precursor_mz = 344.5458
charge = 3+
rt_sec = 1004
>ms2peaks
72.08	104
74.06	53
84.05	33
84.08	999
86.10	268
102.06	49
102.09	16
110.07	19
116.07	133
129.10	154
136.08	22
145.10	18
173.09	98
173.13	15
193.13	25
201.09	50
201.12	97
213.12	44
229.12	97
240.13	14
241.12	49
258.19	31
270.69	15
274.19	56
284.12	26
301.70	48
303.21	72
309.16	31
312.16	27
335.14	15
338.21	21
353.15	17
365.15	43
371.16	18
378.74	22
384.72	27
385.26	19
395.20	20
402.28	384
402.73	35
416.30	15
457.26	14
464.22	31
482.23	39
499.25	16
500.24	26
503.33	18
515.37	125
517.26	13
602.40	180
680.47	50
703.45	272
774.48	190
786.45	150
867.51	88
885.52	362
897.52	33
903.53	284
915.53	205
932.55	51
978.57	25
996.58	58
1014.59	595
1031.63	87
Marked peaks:
- imm V, 72.08
- imm T, 74.06
- imm E-H2O, 84.05
- imm K-NH3, 84.08
- imm L/I, 86.10
- imm E, 102.06
- internal AT-CO, 145.10
- internal AT, 173.09
- internal SI-CO, 173.13
- y3-NH3²⁺, 193.13
- internal EA, 201.09
- internal SI, 201.12
- b2-H2O, 240.13
- b2-NH3, 241.12
- y4²⁺, 258.19
- y2, 274.19
- y5²⁺, 301.70
- b3-NH3, 312.16
- y7-H2O²⁺, 378.74
- y3-NH3, 385.26
- y3, 402.28
- b5-H2O, 499.25
- b5-NH3, 500.24
- y4, 515.37
- b5, 517.26
- y5, 602.40
- y6, 703.45
- y7, 774.48
- y8-H2O, 885.52
- b8-NH3, 897.52
- y8, 903.53
- p, 1031.63
Rank 1: KEATSIKRV
Posterior probability: 99%
PTMs: none; Molecular formula: C44H82N14O14; Matched intensity: 65%; Backbone bonds with an ion: 7 of 8; Precursor neutral mass: 1030.616 Da

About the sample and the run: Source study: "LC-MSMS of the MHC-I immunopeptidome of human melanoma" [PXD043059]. The sample was obtained from Homo sapiens. Sample conditions: extract: MHC class I immunoprecipitated peptides. No protease digestion was performed before the peptides were measured. Measured on orbitrap.